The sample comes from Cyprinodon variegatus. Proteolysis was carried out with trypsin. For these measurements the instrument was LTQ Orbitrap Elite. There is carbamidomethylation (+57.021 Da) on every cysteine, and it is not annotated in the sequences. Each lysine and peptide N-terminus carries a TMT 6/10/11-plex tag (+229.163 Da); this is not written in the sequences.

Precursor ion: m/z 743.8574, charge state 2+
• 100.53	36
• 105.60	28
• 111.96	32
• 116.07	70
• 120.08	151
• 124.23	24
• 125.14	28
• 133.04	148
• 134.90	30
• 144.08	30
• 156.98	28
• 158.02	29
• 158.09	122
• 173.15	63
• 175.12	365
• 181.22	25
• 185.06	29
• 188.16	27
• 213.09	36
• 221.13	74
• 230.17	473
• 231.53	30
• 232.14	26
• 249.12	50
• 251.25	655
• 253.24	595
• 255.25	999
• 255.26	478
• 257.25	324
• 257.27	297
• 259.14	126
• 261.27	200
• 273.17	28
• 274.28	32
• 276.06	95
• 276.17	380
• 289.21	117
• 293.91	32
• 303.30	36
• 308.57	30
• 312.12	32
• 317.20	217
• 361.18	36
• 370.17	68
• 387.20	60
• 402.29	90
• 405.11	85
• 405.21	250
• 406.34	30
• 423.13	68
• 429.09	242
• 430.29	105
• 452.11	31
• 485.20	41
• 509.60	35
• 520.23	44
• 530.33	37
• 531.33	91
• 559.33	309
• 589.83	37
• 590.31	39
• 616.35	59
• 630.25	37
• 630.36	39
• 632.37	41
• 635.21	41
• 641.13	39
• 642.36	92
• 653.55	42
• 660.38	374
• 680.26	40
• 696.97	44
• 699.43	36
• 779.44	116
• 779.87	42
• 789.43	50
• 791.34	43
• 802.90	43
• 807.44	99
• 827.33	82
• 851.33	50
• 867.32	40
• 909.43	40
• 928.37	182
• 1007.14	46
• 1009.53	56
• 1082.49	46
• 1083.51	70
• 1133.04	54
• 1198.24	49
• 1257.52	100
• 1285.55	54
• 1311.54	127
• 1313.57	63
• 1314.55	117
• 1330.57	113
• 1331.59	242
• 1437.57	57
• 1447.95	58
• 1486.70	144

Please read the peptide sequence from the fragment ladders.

The precursor ion at m/z 743.8574 carries charge 2+, so its neutral mass is 1485.700 Da.

y ions in order from the C-terminus, measured from water plus a proton (19.018):
y1 175.12: +156.10 = R
y2 276.17: +101.05 = T
y3 405.21: +129.04 = E
y4 520.23: +115.02 = D
y5 680.26: +160.03 = C(+57.02)
y6 827.33: +147.07 = F
y7 928.37: +101.04 = T
Between the last y ion and the whole peptide (MH+): 558.34 = residues not identified by this step

b-ion series, N-terminus onward, starting at 1.007 (a proton):
b1 317.20: +316.19 = S with the terminal +229.16
b2 430.29: +113.09 = L/I
b3 559.33: +129.04 = E
b4 660.38: +101.05 = T
b5 807.44: +147.06 = F
b7 1082.49: +275.05 = possibly C(+57.02) + D
Difference between MH+ less water and the last b ion: 386.21 = residues not identified by this step

This spectrum was matched to SLETFCDETR, which has a computed mass of 1485.697 Da. These steps cannot tell L from I.

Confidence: very high, 99%
Peak identities:
120.08 immonium F
133.04 immonium C(cam)
158.09 y1-17
175.12 y1
230.17 cleaved tag
259.14 y2-17
276.17 y2
289.21 a1
317.20 b1
387.20 y3-18
402.29 a2
405.11 internal CDE
405.21 y3
423.13 internal FCD
430.29 b2
520.23 y4
531.33 a3
559.33 b3
642.36 b4-18
660.38 b4
680.26 y5
779.44 a5
789.43 b5-18
807.44 b5
827.33 y6
928.37 y7
1082.49 b7
1486.70 parent